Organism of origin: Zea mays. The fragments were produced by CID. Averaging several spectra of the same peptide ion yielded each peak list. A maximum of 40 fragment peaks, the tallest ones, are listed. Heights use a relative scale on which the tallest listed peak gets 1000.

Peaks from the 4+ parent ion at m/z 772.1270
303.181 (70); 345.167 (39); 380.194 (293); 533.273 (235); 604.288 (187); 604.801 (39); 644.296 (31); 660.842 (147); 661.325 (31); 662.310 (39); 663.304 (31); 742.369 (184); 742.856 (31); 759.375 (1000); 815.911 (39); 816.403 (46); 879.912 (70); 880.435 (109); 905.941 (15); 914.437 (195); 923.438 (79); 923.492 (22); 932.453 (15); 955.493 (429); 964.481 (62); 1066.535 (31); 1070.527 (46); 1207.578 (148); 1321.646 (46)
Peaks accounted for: {"y2 +QR": 303.181, "y4 +TE": 533.273, "y5 +E": 662.310, "y6 +P": 759.375, "y6++": 380.194, "y8 +PV": 955.493, "y9 +D": 1070.527, "b8": 964.481, "b10 +QD": 1207.578, "b10++": 604.288, "b11++ +I": 660.842, "b12++ +Y": 742.369, "b13++ +F": 815.911, "b14++ +Q": 879.912, "b15++ +S": 923.438, "y5-H2O": 644.296, "y22-NH3++": 1321.646, "b15-H2O++": 914.437, "y5 isotope": 663.304, "b13++ isotope": 816.403}
Assignment: LALEHERDQDIYFQSVADPVPETEQR
Estimated probability: 0.99
Alternative assignments: none
PTMs: none; Calculated mass: 3084.4789 Da; Residues whose order the peaks leave open: L1-D8, Q9-D10, V16-A17, P19-V20, T23-E24, Q25-R26